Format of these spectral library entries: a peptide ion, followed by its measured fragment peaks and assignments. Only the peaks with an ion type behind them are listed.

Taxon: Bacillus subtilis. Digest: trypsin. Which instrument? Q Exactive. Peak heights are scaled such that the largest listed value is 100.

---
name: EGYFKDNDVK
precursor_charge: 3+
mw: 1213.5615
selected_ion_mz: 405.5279
peaks:
- [102.055, 8, "a1"]
- [120.081, 82, "F immonium"]
- [129.102, 64, "y1-18"]
- [130.086, 13, "y1-17"]
- [136.075, 100, "Y immonium"]
- [147.113, 30, "y1"]
- [159.076, 2, "a2"]
- [169.061, 13, "b2-18"]
- [187.071, 1, "b2"]
- [228.169, 2, "y2-18"]
- [230.077, 2, "DN internal"]
- [246.179, 40, "y2"]
- [276.169, 4, "FK internal"]
- [343.506, 2, "y8^3"]
- [351.172, 6, "y6-17^2"]
- [359.691, 10, "y6^2"]
- [424.710, 3, "y7-17^2"]
- [433.221, 15, "y7^2"]
- [473.195, 10, "KDND internal"]
- [475.251, 4, "y4"]
- [543.258, 2, "y9^2"]
- [572.273, 2, "y5-18"]
- [573.261, 2, "y5-17"]
- [590.270, 17, "y5"]
- [718.365, 8, "y6"]
Confidence: 99%